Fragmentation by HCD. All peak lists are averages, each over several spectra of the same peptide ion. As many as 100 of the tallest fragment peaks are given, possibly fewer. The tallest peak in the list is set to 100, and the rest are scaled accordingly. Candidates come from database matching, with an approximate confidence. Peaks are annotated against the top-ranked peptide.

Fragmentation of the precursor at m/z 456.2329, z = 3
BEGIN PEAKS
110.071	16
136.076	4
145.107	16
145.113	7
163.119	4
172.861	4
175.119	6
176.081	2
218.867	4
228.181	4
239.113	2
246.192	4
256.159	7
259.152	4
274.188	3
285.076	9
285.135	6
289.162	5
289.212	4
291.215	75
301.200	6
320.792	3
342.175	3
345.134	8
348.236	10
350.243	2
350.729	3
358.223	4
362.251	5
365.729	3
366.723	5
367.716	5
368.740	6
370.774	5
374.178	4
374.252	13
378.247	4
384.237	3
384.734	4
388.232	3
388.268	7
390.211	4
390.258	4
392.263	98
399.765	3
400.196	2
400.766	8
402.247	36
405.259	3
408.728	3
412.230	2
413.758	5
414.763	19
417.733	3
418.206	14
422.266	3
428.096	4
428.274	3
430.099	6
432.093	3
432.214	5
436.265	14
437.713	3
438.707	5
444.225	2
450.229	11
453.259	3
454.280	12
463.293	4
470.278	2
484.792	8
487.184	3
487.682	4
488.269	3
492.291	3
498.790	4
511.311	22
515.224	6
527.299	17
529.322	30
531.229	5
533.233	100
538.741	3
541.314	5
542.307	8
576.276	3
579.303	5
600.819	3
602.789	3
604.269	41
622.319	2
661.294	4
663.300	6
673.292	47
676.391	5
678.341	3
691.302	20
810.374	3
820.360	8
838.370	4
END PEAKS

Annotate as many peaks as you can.
533.233 is b4, 392.263 is y2, 291.215 is y1, 673.292 is b6-H2O, 604.269 is b5, 529.322 is y3, 511.311 is y3-H2O, 691.302 is b6, 145.107 is cleaved tag, 110.071 is imm(H), 418.206 is b3, 374.252 is y2-H2O, 450.229 is precursor-H2O³⁺, 820.360 is b7-H2O, 256.159 is y3-H2O²⁺, 515.224 is b4-H2O, 663.300 is a6, 285.135 is FH internal, 289.162 is b2, 676.391 is y4, 390.211 is a3, 838.370 is b7, 408.728 is y6-H2O²⁺, 810.374 is a7, 538.741 is b9²⁺, 417.733 is y6²⁺, 576.276 is a5, 274.188 is y1-NH3, 400.196 is b3-H2O, 239.113 is HT internal

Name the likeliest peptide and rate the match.
(itraq4)-GSEDASFHTK(itraq4)
Confidence: secure

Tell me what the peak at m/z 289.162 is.
m/z 289.162 is identified as b2, representing the first 2 residues (GS), charge 1+.

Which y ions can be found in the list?
y1, y2, y3, y4 and y6.

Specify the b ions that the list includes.
b2, b3, b4, b5, b6, b7 and b9.